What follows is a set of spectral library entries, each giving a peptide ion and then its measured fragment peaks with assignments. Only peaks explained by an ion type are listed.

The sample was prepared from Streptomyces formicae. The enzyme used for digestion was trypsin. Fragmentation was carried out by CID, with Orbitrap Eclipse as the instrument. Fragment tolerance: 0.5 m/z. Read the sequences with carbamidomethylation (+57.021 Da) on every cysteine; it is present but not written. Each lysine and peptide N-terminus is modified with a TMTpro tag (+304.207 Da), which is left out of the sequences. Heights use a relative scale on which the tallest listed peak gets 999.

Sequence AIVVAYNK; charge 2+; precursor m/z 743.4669
m/z = 898.55; intensity = 999; annotation = y(5)
m/z = 997.59; intensity = 961; annotation = y(6)
m/z = 728.50; intensity = 942; annotation = y(3)
m/z = 687.45; intensity = 877; annotation = b(4)
m/z = 1110.68; intensity = 848; annotation = y(7)
m/z = 489.33; intensity = 823; annotation = b(2)
m/z = 588.37; intensity = 772; annotation = b(3)
m/z = 799.33; intensity = 556; annotation = y(4)
m/z = 758.56; intensity = 547; annotation = b(5)
m/z = 734.41; intensity = 486; annotation = p-H2O^2
m/z = 376.27; intensity = 463; annotation = b(1)
m/z = 565.36; intensity = 449; annotation = y(2)
m/z = 921.62; intensity = 413; annotation = b(6)
m/z = 451.35; intensity = 256; annotation = y(1)
Assignment confidence: firm, 99%

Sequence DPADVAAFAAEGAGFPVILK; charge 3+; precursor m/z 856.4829
m/z = 873.67; intensity = 999; annotation = y(5)
m/z = 774.87; intensity = 779; annotation = b(14)^2
m/z = 746.33; intensity = 758; annotation = b(13)^2
m/z = 874.62; intensity = 526; annotation = y(5) isotope
m/z = 710.81; intensity = 427; annotation = b(12)^2
m/z = 1077.76; intensity = 405; annotation = y(7)
m/z = 617.25; intensity = 281; annotation = b(10)^2
m/z = 1078.72; intensity = 277; annotation = y(7) isotope
m/z = 581.83; intensity = 263; annotation = b(9)^2
m/z = 682.18; intensity = 188; annotation = b(11)^2
m/z = 1020.75; intensity = 180; annotation = y(6)
m/z = 451.28; intensity = 178; annotation = y(1)
m/z = 564.39; intensity = 146; annotation = y(2)
m/z = 1021.67; intensity = 135; annotation = y(6) isotope
m/z = 1002.87; intensity = 108; annotation = b(18)^2
m/z = 677.53; intensity = 106; annotation = y(3)
m/z = 1059.47; intensity = 96; annotation = b(19)^2
m/z = 437.67; intensity = 92; annotation = y(5)^2 or b(6)^2
m/z = 1362.60; intensity = 77; annotation = b(11)
m/z = 565.39; intensity = 59; annotation = y(2) isotope
m/z = 1162.54; intensity = 59; annotation = b(9)
m/z = 944.52; intensity = 59; annotation = b(7)
m/z = 472.83; intensity = 52; annotation = b(7)^2
m/z = 1363.57; intensity = 47; annotation = b(11) isotope
Assignment confidence: firm, 99%

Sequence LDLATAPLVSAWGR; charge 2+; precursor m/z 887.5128
m/z = 1241.67; intensity = 999; annotation = y(12)
m/z = 533.30; intensity = 789; annotation = b(2)
m/z = 1356.72; intensity = 668; annotation = y(13)
m/z = 1128.59; intensity = 464; annotation = y(11)
m/z = 1057.53; intensity = 444; annotation = y(10)
m/z = 717.44; intensity = 390; annotation = b(4)
m/z = 956.49; intensity = 356; annotation = y(9)
m/z = 818.50; intensity = 281; annotation = b(5)
m/z = 646.42; intensity = 279; annotation = b(3)
m/z = 418.27; intensity = 271; annotation = b(1) or y(3)
m/z = 878.47; intensity = 211; annotation = p-H2O^2
m/z = 1357.66; intensity = 202; annotation = y(13) isotope
m/z = 868.38; intensity = 161; annotation = y(8)-NH3
m/z = 871.48; intensity = 155; annotation = b(6)-H2O
m/z = 1338.82; intensity = 126; annotation = b(11)-H2O
m/z = 1242.56; intensity = 121; annotation = y(12) isotope
m/z = 869.38; intensity = 95; annotation = y(8)-NH3 isotope
m/z = 1058.51; intensity = 93; annotation = y(10) isotope
m/z = 1198.70; intensity = 88; annotation = b(9)
m/z = 675.35; intensity = 86; annotation = y(6)
m/z = 1170.64; intensity = 78; annotation = a(9)
m/z = 1099.65; intensity = 77; annotation = b(8)
m/z = 1542.88; intensity = 76; annotation = b(12)
m/z = 390.18; intensity = 75; annotation = a(1)
m/z = 1129.50; intensity = 67; annotation = y(11) isotope
m/z = 1223.69; intensity = 67; annotation = y(12)-H2O
m/z = 867.41; intensity = 62; annotation = y(8)-H2O
m/z = 1599.78; intensity = 60; annotation = b(13)
m/z = 559.26; intensity = 55; annotation = y(5)-NH3
m/z = 1339.78; intensity = 54; annotation = b(11)-H2O isotope
Assignment confidence: firm, 99%

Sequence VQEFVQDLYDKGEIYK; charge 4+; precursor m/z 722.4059
m/z = 614.39; intensity = 999; annotation = y(2)
m/z = 632.52; intensity = 953; annotation = b(8)^2
m/z = 451.27; intensity = 359; annotation = y(1)
m/z = 575.83; intensity = 315; annotation = b(7)^2
m/z = 615.32; intensity = 244; annotation = y(2) isotope
m/z = 812.74; intensity = 194; annotation = y(8)^2
m/z = 673.46; intensity = 175; annotation = y(6)^2
m/z = 727.48; intensity = 150; annotation = y(3)
m/z = 1081.06; intensity = 141; annotation = b(13)^2
m/z = 987.96; intensity = 135; annotation = b(11)^2
m/z = 913.53; intensity = 134; annotation = y(5)
m/z = 907.49; intensity = 129; annotation = b(5)
m/z = 808.46; intensity = 114; annotation = b(4)
m/z = 454.24; intensity = 105; annotation = b(5)^2
m/z = 452.22; intensity = 100; annotation = y(1) isotope
m/z = 713.84; intensity = 83; annotation = b(9)^2
m/z = 908.50; intensity = 67; annotation = b(5) isotope
m/z = 1150.63; intensity = 65; annotation = b(7)
m/z = 728.49; intensity = 59; annotation = y(3) isotope
m/z = 914.48; intensity = 58; annotation = y(5) isotope
m/z = 661.37; intensity = 52; annotation = b(3)
Assignment confidence: firm, 99%